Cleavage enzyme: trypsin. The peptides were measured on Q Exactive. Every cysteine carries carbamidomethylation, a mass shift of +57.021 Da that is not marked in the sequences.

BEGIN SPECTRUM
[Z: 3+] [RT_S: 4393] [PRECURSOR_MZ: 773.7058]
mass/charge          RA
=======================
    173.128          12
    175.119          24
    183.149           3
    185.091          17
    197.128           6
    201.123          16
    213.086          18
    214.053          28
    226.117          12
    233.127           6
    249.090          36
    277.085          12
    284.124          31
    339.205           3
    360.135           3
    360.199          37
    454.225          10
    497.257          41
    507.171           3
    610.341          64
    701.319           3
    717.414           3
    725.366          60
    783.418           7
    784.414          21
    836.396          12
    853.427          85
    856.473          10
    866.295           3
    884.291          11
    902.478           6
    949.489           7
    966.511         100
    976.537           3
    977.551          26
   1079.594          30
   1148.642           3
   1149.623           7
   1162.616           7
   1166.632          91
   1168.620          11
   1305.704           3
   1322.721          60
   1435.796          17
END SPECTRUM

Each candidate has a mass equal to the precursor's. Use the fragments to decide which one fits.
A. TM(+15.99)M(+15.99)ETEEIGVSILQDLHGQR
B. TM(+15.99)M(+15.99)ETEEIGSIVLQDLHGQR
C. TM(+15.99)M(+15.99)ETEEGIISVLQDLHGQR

Choice A, TM(+15.99)M(+15.99)ETEEIGVSILQDLHGQR. Looking at matched b and y ions, we get 13 for A, 11 for B and 10 for C.

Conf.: secure
Assigned peaks: 173.128 = int SI-CO | 175.119 = y1+ | 185.091 = b2-CH4SO+ | 201.123 = int SI | 249.090 = b2+ | 277.085 = int M(+15.99)E | 360.199 = y3+ | 497.257 = y4+ | 610.341 = y5+ | 725.366 = y6+ | 836.396 = y7-NH3+ | 853.427 = y7+ | 866.295 = b7-H2O+ | 884.291 = b7+ | 949.489 = y8-NH3+ | 966.511 = y8+ | 1079.594 = y9+ | 1166.632 = y10+ | 1322.721 = y12+ | 1435.796 = y13+